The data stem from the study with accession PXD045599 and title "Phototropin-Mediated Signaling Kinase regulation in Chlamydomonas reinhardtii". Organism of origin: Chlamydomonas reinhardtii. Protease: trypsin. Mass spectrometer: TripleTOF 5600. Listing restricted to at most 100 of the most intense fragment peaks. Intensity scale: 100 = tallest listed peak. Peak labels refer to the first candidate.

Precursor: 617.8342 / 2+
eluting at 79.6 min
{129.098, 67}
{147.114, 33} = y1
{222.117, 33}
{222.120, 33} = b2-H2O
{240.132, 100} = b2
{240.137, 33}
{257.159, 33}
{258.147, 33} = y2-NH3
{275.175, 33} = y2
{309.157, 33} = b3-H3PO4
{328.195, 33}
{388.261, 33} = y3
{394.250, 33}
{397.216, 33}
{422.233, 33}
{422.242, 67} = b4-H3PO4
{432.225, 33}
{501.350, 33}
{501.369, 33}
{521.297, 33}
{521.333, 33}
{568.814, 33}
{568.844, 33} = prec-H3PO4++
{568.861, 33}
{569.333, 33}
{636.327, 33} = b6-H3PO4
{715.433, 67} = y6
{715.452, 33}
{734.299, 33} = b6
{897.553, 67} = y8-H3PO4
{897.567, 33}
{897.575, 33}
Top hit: [Gln->pyro-Glu]-QKS[Phospho]LVDLLQK
ID confidence: very high, 99%
Lower-ranked matches: n/a
Mods: cyclisation to pyroglutamate on the N-terminus and phosphorylation on S3; Molecular formula: C52H92N13O19P; Monoisotopic mass: 1233.6370 Da; Bonds covered: 6 of 9; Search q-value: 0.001; Protein match: Uncharacterized protein (CHLRE_10g443350v5, A0A2K3DAN2); Position in protein: 586-595; Measured neutral mass: 1233.654 Da